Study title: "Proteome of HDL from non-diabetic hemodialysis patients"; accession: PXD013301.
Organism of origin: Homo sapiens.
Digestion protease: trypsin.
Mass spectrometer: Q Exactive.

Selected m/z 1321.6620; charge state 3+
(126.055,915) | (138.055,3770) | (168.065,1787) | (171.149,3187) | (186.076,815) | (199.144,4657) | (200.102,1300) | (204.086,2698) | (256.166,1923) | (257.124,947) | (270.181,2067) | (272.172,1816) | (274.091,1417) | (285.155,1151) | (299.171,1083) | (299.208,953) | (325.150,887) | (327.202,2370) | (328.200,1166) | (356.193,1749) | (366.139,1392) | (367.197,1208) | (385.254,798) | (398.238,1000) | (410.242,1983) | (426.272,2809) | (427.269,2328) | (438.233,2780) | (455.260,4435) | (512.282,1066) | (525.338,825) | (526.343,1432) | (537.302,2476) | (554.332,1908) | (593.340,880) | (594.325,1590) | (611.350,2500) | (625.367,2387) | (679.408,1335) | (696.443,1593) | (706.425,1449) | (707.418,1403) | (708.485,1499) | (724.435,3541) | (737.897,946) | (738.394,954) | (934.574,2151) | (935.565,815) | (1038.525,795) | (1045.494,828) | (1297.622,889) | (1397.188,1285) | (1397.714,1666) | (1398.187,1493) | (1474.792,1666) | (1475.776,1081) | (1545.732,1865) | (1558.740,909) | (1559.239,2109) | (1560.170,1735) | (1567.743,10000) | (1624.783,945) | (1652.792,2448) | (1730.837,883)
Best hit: no peptide assigned